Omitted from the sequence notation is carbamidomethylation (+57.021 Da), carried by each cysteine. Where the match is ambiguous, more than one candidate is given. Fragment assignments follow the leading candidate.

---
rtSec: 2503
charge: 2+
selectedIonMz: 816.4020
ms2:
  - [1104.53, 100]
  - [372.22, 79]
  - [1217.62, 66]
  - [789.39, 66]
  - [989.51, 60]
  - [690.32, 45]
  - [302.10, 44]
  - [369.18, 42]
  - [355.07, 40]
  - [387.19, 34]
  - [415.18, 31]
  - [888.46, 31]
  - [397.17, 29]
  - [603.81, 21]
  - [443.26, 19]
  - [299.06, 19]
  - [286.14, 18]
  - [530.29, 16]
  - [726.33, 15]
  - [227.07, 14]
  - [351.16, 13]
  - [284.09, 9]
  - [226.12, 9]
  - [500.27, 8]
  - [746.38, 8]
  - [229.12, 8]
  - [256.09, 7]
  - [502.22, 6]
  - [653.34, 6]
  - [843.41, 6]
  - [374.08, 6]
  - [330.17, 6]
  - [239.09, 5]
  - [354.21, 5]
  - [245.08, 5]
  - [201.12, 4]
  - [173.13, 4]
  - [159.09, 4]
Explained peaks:
- y3 +PQK, 372.22
- y4 +A, 443.26
- y5 +S, 530.29
- y6 +C, 690.32
- y7 +V, 789.39
- y8 +V, 888.46
- y9 +T, 989.51
- y10 +D, 1104.53
- y11 +L, 1217.62
- b2 +ED, 245.08
- b3 +G, 302.10
- b4 +L, 415.18
- b8, 843.41
- y3-H2O, 354.21
- b2-H2O, 227.07
- b3-H2O, 284.09
- b4-H2O, 397.17
- b7-H2O, 726.33
- a4, 387.19
- internal TV-CO, 173.13
- internal TV, 201.12
- internal PQ, 226.12
- internal LD, 229.12
- internal DGL, 286.14
- internal LDT, 330.17
Peptide: EDGLLDTVVCSAPQK
Posterior probability: 99%
Modifications: only the fixed ones; Error: +1.4 ppm; Explained intensity: 80%; Bonds covered: 11 of 14; Neutral mass: 1630.789 Da; Order taken from the database: E1-D2, P13-K15

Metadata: The proteins underwent trypsin digestion. Peptides were fragmented with HCD and the spectra were recorded on Orbitrap Fusion Lumos.